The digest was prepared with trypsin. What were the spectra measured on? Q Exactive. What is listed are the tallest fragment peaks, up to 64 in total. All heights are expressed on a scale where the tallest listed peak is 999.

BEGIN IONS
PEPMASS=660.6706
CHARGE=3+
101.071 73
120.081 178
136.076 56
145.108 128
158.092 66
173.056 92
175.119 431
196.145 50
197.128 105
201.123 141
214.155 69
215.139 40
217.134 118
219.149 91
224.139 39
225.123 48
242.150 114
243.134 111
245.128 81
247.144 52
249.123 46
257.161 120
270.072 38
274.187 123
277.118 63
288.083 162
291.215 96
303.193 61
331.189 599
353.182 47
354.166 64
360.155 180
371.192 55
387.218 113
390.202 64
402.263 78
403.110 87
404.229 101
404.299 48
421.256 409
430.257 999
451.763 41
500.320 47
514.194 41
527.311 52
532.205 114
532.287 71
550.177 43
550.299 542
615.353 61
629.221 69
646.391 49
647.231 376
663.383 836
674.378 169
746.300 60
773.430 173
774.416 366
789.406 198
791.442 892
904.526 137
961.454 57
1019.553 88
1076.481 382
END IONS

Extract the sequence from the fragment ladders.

In neutral form, the 3+ precursor at m/z 660.6706 has a mass of 1978.990 Da.

y series, C-terminal end first, starting from the mass of water plus a proton (19.018):
y1 175.119: +156.101 = R
y2 274.187: +99.068 = V
y3 421.256: +147.069 = F
y4 550.299: +129.043 = E
y5 663.383: +113.084 = L/I
y6 791.442: +128.059 = Q
y7 904.526: +113.084 = L/I
y8 1019.553: +115.027 = D
Delta mass, final y ion to intact peptide (MH+): 960.44 = an unread stretch

From the N-terminus, the b series, with one proton (1.007) as its origin:
b1 331.189: +330.182 = W with the terminal +144.10
b2 430.257: +99.068 = V
b3 527.311: +97.054 = P
b4 674.378: +147.067 = F
b5 789.406: +115.028 = D
b7 961.454: +172.048 = a gap that may be D + G (this step gives no order)
b8 1076.481: +115.027 = D

The steps fix (+144.10)-WVPFD<gap 172.048>DLQLEFVR, where a mass stands for residues that they leave open. Leu and Ile weigh the same, so both are written L.

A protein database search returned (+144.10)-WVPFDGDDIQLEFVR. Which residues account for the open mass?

172.048 Da is GD, whose residues add up to 172.048.
Its calculated mass is 1978.991 Da, and the precursor gives 1978.990.

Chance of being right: 99%
What each peak is:
101.071	imm. Q
120.081	imm. F
145.108	whole tag
158.092	y1-NH3
173.056	int. DG
175.119	y1
197.128	int. VP
214.155	int. IQ-CO
215.139	int. LE-CO
217.134	int. PF-CO
219.149	int. FV-CO
225.123	int. LE-H2O
242.150	int. IQ
243.134	int. LE
245.128	int. PF
247.144	int. FV
249.123	int. EF-CO
257.161	y2-NH3
274.187	y2
277.118	int. EF
288.083	int. DGD
303.193	a1
331.189	b1
353.182	int. QLE-H2O
360.155	int. PFD
371.192	int. QLE
387.218	y6-H2O++
390.202	int. LEF
402.263	a2
403.110	int. DGDD
404.229	y3-NH3
421.256	y3
430.257	b2
527.311	b3
532.205	int. PFDGD
532.287	y4-H2O
550.299	y4
647.231	int. PFDGDD
663.383	y5
674.378	b4
773.430	y6-H2O
774.416	y6-NH3
789.406	b5
791.442	y6
904.526	y7
961.454	b7
1019.553	y8
1076.481	b8